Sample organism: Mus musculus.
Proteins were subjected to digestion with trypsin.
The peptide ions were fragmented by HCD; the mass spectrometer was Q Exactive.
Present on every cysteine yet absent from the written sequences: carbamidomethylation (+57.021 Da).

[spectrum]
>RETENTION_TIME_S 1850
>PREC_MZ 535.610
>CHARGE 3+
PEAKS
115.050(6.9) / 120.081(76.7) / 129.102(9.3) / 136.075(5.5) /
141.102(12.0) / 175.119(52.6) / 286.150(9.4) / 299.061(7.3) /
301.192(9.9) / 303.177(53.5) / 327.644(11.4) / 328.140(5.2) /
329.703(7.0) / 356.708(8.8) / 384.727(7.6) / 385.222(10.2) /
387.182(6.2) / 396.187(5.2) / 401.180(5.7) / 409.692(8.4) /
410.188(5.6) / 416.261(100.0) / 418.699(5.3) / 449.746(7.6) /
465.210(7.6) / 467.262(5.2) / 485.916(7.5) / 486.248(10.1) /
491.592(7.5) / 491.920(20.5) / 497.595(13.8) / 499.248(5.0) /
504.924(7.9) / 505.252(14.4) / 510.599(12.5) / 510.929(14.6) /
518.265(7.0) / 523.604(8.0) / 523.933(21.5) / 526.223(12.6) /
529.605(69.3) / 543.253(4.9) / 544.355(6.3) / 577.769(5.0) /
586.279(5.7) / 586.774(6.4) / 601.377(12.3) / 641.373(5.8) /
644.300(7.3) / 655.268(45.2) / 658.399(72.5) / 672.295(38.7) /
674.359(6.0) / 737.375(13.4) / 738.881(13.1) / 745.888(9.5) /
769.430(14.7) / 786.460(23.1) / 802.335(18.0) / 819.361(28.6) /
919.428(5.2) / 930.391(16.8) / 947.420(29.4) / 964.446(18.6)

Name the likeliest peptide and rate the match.
QEREEFQK[+114.0429]LQR
Confidence: 99%

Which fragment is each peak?
120.081 is imm(F) | 175.119 is y1 | 286.150 is y2-NH3 | 303.177 is y2 | 327.644 is b5-H2O 2+ | 328.140 is b5-NH3 2+ | 329.703 is y4 2+ | 385.222 is y5-NH3 2+ | 401.180 is b6-H2O 2+ | 410.188 is b6 2+ | 416.261 is y3 | 465.210 is b7-H2O 2+ | 467.262 is y6 2+ | 526.223 is b4-NH3 | 529.605 is prec-H2O 3+ | 543.253 is b4 | 586.279 is b8-H2O 2+ | 586.774 is b8-NH3 2+ | 641.373 is y4-NH3 | 644.300 is a5 | 655.268 is b5-NH3 | 658.399 is y4 | 672.295 is b5 | 674.359 is y9 2+ | 738.881 is y10 2+ | 769.430 is y5-NH3 | 786.460 is y5 | 802.335 is b6-NH3 | 819.361 is b6 | 919.428 is a7 | 930.391 is b7-NH3 | 947.420 is b7

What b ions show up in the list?
b4, b5, b6 and b7.